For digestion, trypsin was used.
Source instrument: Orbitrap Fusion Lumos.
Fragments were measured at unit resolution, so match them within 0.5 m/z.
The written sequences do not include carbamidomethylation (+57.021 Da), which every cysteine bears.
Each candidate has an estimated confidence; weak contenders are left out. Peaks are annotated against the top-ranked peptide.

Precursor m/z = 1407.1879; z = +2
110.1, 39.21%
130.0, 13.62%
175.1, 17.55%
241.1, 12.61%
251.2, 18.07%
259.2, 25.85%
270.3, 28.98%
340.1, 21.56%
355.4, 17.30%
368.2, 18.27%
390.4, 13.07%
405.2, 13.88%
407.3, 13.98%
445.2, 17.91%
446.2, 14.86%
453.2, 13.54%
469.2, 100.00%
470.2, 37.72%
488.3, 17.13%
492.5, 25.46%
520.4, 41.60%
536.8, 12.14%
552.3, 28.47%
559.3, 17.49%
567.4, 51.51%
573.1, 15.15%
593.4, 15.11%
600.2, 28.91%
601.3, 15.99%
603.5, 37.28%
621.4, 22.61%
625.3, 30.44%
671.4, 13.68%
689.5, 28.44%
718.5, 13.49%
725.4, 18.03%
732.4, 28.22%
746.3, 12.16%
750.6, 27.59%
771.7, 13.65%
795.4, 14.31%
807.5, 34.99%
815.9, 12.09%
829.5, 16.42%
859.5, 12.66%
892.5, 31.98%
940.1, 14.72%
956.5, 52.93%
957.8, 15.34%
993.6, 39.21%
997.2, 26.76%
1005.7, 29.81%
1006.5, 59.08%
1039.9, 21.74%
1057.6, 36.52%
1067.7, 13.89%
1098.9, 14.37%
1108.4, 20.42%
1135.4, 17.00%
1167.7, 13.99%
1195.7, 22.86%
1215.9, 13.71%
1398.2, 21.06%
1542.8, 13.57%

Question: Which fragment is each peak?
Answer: {"y3 +EEK": 405.2, "y4 +M(ox)": 552.3, "y5 +H": 689.5, "y7 +GL": 859.5, "y8 +P": 956.5, "y9 +T": 1057.6, "b3 +IVG": 270.3, "b5 +IH": 520.4, "b6 +T": 621.4, "b7 +E": 750.6, "b8 +G": 807.5, "b10 +PY": 1067.7, "b11 +Q": 1195.7, "b14 +AIY": 1542.8, "b19++": 1006.5, "y2-NH3": 259.2, "y5-H2O": 671.4, "b6-H2O": 603.5, "b7-H2O": 732.4, "a4": 355.4, "a5": 492.5, "a6": 593.4, "a11": 1167.7, "precursor-H2O++": 1398.2, "imm. H": 110.1}

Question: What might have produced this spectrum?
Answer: IVGIHTEGPYQAIYVDTPGLHM(ox)EEK
Certainty: 99%

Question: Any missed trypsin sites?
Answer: Missed sites: 0.